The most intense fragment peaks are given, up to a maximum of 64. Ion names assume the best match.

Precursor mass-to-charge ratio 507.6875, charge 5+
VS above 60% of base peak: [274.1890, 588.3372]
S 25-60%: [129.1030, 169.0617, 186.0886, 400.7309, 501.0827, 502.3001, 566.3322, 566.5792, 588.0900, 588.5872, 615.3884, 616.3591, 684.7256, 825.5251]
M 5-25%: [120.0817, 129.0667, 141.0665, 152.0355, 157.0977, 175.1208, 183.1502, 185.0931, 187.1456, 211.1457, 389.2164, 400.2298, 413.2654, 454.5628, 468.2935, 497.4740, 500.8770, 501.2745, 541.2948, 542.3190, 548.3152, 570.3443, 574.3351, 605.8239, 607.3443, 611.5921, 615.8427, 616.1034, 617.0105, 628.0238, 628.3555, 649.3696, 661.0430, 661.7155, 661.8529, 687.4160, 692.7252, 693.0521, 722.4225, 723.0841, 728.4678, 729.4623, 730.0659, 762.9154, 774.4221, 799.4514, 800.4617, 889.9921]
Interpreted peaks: 175.1208 y1; 274.1890 y2; 389.2164 y3; 502.3001 y4; 615.3884 y5; 728.4678 y6; 825.5251 y7; 413.2654 y7²⁺; 570.3443 y10²⁺; 628.0238 y16³⁺; 661.0430 y17³⁺; 684.7256 y18³⁺; 722.4225 y19³⁺; 186.0886 b2; 169.0617 b2-NH3; 574.3351 b11-H2O²⁺; 400.2298 int KDR; 628.3555 y16³⁺ M+1
First choice: GQSPLAVKDRLDN(deam)GEKPLLLDVR
How sure: 85%
Modifications: deamidation on N13
Chemical formula: C110H188N32O36
Calculated mass: 2533.3864 Da
Bond coverage: 13 of 22
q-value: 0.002
Observed mass: 2533.401 Da

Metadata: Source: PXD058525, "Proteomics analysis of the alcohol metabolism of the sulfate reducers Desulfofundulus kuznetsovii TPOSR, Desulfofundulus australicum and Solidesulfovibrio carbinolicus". Digestion enzyme: trypsin. Precursors were fragmented using HCD; instrument: Orbitrap Exploris 480.